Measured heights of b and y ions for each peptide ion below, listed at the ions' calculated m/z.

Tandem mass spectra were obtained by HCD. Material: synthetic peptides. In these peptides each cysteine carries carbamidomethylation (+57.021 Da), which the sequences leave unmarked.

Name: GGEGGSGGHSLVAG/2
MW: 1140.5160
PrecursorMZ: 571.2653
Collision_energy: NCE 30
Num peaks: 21
115.05 33 b2
147.08 100 y2
244.09 33 b3
246.14 15 y3
301.11 15 b4
358.14 5 b5
392.15 3 b10++
445.17 3 b6
448.70 20 b11++
498.23 17 b12++
514.24 1 y12++
533.75 6 b13++
583.32 1 y6
697.36 10 y8
783.30 10 b10
784.39 10 y9
841.42 19 y10
896.39 64 b11
898.44 40 y11
995.45 72 b12
1027.48 2 y12

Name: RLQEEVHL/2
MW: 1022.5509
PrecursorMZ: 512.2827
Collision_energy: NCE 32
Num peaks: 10
132.10 5 y1
269.16 40 y2
270.19 1 b2
368.23 5 y3
398.25 3 b3
446.74 27 b7++
527.29 8 b4
656.34 70 b5
755.40 100 b6
892.46 4 b7

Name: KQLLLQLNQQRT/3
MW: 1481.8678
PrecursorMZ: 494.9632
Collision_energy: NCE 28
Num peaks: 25
120.07 4 y1
257.16 4 b2
266.65 3 y4++
276.17 11 y2
298.71 9 b5++
323.67 9 y5++
362.74 16 b6++
370.24 16 b3
380.21 7 y6++
404.23 32 y3
419.28 2 b7++
444.24 4 y7++
476.30 1 b8++
483.33 76 b4
500.78 3 y8++
532.28 50 y4
540.33 3 b9++
596.41 69 b5
646.33 100 y5
682.41 3 b11++
724.47 62 b6
759.41 53 y6
837.56 11 b7
887.47 7 y7
951.60 3 b8

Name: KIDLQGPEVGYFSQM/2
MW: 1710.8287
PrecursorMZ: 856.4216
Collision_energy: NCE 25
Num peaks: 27
150.06 5 y1
242.19 4 b2
278.12 59 y2
357.21 10 b3
365.15 67 y3
470.30 22 b4
512.22 40 y4
519.28 9 b10++
598.36 52 b5
600.82 28 b11++
655.38 24 b6
674.35 29 b12++
675.28 7 y5
717.87 23 b13++
732.30 30 y6
752.43 4 b7
781.90 26 b14++
831.37 12 y7
881.47 31 b8
980.54 100 b9
1037.56 31 b10
1057.47 16 y9
1114.49 36 y10
1200.63 86 b11
1242.55 8 y11
1347.69 64 b12
1434.73 25 b13

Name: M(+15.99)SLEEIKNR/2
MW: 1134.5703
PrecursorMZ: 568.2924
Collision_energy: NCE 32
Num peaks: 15
175.12 14 y1
235.07 53 b2
289.16 23 y2
348.16 35 b3
394.72 9 y6++
417.26 35 y3
451.26 30 y7++
477.20 9 b4
494.77 19 y8++
530.34 40 y4
606.24 7 b5
659.38 60 y5
788.43 100 y6
901.51 51 y7
988.54 33 y8

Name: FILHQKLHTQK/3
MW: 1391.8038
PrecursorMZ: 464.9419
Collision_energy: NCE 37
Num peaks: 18
147.11 39 y1
261.16 48 b2
275.17 21 y2
313.68 2 y5++
376.22 64 y3
441.76 4 y7++
509.30 3 b8++
510.29 100 y8++
511.30 11 b4
513.28 48 y4
559.83 2 b9++
566.83 35 y9++
623.37 9 y10++
626.36 39 y5
639.36 5 b5
754.46 47 y6
882.52 44 y7
1019.57 7 y8

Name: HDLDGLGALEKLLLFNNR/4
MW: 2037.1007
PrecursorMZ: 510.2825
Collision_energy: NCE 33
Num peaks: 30
175.12 6 y1
253.09 19 b2
275.64 9 y4++
289.16 5 y2
326.16 4 b6++
332.18 4 y5++
354.67 3 b7++
366.18 6 b3
403.20 43 y3
420.59 4 y10+++
481.20 8 b4
509.31 10 y8++
538.23 100 b5
550.27 93 y4
573.84 16 y9++
630.38 18 y10++
631.84 22 b12++
651.31 18 b6
663.36 56 y5
665.90 17 y11++
688.38 12 b13++
694.41 63 y12++
708.33 31 b7
776.44 51 y6
779.37 14 b8
889.53 39 y7
892.45 6 b9
1017.62 12 y8
1021.49 12 b10
1146.66 5 y9

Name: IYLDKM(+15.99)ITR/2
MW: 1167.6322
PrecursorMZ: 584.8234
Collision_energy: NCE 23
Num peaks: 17
175.12 14 y1
276.17 5 y2
277.15 56 b2
389.25 4 y3
390.24 8 b3
446.75 77 y7++
447.24 27 b7++
505.27 15 b4
528.28 100 y8++
536.29 16 y4
664.38 24 y5
779.41 43 y6
780.40 12 b6
892.49 88 y7
893.48 27 b7
994.53 4 b8
1055.56 8 y8

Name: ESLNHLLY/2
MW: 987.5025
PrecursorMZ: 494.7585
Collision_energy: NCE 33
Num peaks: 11
182.08 100 y1
217.08 26 b2
291.14 2 b5++
295.17 13 y2
330.17 3 b3
444.21 2 b4
581.27 32 b5
694.35 45 b6
772.44 9 y6
807.44 15 b7
859.47 4 y7